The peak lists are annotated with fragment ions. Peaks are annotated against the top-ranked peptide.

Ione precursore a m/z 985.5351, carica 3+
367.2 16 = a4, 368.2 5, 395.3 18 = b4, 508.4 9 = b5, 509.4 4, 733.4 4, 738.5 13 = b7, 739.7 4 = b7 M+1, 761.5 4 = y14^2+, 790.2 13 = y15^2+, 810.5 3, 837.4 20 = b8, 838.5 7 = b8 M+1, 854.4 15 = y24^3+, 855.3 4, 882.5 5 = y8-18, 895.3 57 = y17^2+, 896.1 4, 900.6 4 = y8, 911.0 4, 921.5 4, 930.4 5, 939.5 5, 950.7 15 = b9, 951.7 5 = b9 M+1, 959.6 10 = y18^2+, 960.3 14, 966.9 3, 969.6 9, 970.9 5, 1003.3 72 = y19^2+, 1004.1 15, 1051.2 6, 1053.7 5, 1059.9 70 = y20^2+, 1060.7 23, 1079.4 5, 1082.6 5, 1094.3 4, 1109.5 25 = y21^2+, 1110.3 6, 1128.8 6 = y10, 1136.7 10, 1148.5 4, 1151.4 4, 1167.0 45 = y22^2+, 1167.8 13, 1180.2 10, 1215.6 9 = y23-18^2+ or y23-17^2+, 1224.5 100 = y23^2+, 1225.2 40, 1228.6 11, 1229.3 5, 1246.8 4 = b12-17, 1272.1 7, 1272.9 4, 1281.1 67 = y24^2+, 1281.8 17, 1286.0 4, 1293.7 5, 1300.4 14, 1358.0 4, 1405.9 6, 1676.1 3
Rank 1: [Gln->pyro-Glu]-QLGIIDDVISEPLGGAHKDIEQQALAIK, probability 90%
Molecular formula: C131H216N34O43
Monoisotopic mass: 2953.5761 Da
Bonds covered: 12 of 27
Protein: Acetyl-coenzyme A carboxylase carboxyl transferase subunit alpha (accA, A6QHN4)
Residues: 253-280
Species: Staphylococcus aureus
Neutral mass: 2953.583 Da
Residues the ladder does not order: Q1-I4, P12-L13, G15-K18, D19-I20, E21-K28

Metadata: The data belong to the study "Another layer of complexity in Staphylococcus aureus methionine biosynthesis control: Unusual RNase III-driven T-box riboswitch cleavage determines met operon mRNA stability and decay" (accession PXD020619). Sampled organism(s): Staphylococcus aureus subsp. aureus str. Newman. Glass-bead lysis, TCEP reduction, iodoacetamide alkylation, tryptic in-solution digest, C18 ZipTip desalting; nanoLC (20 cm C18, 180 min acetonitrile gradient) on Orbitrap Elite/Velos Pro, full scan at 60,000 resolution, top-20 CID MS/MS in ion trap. Experimental condition: strain: Newman; material: cells; medium: chemically defined medium without methionine; treatment: methionine addition after methionine deprivation; dose: 10 mM methionine; time: 240 min after methionine addition; method: Orbitrap Elite, label-free. Digestion was done with trypsin. Spectra were acquired by CID fragmentation. MS2 resolution: low (0.5 m/z tolerance).